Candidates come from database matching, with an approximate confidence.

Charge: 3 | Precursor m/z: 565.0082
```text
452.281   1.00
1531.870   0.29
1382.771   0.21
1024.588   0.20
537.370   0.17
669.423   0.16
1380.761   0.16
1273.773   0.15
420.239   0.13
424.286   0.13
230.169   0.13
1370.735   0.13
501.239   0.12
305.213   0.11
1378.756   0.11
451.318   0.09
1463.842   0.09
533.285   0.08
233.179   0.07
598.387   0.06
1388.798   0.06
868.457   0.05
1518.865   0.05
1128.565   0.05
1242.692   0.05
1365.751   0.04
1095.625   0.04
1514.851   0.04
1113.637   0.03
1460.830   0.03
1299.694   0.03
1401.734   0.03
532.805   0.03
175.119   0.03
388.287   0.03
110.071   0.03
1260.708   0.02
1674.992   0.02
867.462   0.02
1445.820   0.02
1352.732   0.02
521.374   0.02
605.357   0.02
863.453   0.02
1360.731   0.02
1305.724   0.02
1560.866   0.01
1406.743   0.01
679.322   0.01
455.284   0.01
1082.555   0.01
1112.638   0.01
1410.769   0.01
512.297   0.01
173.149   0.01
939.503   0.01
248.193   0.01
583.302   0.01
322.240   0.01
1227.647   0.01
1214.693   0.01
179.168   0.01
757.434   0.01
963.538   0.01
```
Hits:
  [+304.2071]-DGK[+304.2071]DAFK[+304.2071] [0.95]
Modifications: a TMTpro tag on the N-terminus, a TMTpro tag on K3 and a TMTpro tag on K7; Formula: C58[13C]21H128N12[15N]6O21; Calculated mass: 1692.0028 Da; Explained intensity: 22%; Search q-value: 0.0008; Organism: Mus musculus; Measured neutral mass: 1692.003 Da; Residues whose order the peaks leave open: G2-K3
Marked peaks:
305.21: intact tag
420.24: b1
451.32: y1
455.28: b3++
598.39: y2
669.42: y3
1024.59: b4
1095.63: b5
1214.69: a6
1242.69: b6
1273.77: y6

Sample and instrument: Sample origin: Mus musculus. Experimental condition: strain: C57BL/6J; genotype: wild type; mixed in run: ages 6, 15, 24 and 30 months. Enzymatic digestion was performed using trypsin. MS used: Orbitrap Fusion Lumos.